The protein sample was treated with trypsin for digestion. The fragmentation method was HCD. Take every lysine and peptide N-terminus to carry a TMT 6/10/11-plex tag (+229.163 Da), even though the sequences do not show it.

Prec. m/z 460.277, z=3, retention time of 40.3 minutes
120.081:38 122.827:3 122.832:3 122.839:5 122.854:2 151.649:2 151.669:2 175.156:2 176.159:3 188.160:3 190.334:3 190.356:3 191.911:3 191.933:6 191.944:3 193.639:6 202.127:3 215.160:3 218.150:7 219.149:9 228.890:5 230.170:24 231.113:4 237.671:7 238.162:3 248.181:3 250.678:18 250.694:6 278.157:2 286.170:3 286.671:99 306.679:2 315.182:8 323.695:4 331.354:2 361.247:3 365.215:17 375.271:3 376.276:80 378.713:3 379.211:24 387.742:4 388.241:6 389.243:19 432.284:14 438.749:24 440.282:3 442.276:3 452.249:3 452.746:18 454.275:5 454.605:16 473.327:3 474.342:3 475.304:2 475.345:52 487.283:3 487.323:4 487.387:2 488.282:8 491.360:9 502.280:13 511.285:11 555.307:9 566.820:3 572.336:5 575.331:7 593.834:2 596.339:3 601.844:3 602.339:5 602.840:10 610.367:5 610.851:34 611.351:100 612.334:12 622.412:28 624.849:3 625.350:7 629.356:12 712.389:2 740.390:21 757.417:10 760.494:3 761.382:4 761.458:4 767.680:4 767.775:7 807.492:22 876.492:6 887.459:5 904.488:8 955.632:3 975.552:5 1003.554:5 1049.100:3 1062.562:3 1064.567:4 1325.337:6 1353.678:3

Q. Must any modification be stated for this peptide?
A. No modifications to list.

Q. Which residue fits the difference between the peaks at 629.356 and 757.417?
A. With a residue mass of 128.059, glutamine (Q) matches the gap of 128.061.

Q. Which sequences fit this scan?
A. RADGQFVK [0.99]

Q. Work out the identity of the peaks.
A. imm F (120.08) | b1^2+ (193.64) | whole tag (230.17) | b3-NH3^2+ (278.16) | b3^2+ (286.67) | b4^2+ (315.18) | y1 (376.28) | b5^2+ (379.21) | b2-NH3 (440.28) | b6^2+ (452.75) | prec-H2O^3+ (454.28) | prec-NH3^3+ (454.61) | y2 (475.35) | y7-H2O^2+ (488.28) | b7^2+ (502.28) | b3-NH3 (555.31) | b3 (572.34) | b4-H2O (611.35) | b4-NH3 (612.33) | y3 (622.41) | b4 (629.36) | b5-NH3 (740.39) | b5 (757.42) | y5 (807.49) | a6 (876.49) | b6-NH3 (887.46) | b6 (904.49) | y7-H2O (975.55) | b7 (1003.55)

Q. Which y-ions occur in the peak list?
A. y1, y2, y3 and y5.

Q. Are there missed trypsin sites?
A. Yes, 1; the enzyme did not cut after R1.

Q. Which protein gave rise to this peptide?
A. Large ribosomal subunit protein bL27 (rpmA, A0A0D6UD47), residues 33 to 40.

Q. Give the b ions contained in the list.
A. b1, b3, b4, b5, b6 and b7.